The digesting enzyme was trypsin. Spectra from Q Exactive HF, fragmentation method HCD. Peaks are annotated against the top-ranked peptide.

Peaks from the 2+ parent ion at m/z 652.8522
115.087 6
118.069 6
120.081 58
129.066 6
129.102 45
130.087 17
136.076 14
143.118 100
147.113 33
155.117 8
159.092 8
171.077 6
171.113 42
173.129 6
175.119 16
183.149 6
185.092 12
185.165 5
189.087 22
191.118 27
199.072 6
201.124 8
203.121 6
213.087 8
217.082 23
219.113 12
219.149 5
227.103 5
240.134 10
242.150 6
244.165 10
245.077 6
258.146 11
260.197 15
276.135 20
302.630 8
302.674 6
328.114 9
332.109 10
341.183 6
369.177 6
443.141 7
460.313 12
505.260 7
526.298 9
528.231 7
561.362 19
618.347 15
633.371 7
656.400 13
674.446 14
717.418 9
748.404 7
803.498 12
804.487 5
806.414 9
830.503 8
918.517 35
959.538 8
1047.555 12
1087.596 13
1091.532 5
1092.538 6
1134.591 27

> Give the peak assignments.
147.11: y1 +K
260.20: y2 +I
460.31: y4 +SI
561.36: y5 +T
674.45: y6 +L
918.52: y8 +DE
1047.56: y9 +E
1134.59: y10 +S
171.11: b2 +GL
258.15: b3 +S
129.10: y1-H2O
130.09: y1-NH3
240.13: b3-H2O
369.18: b4-H2O
143.12: a2
171.08: internal TS-H2O
173.13: internal LS-CO
189.09: internal TS
199.07: internal SE-H2O
201.12: internal LS
217.08: internal SE
245.08: internal ED
332.11: internal SED

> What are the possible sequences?
GLSEDELTSIIK [99%]

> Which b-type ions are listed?
b2 and b3.

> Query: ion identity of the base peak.
It is a2 at m/z 143.118: the first 2 residues (GL), charge 1+, minus CO.

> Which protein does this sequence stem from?
RRM domain-containing protein (LOC100838709, I1I0H3), residues 201 to 212.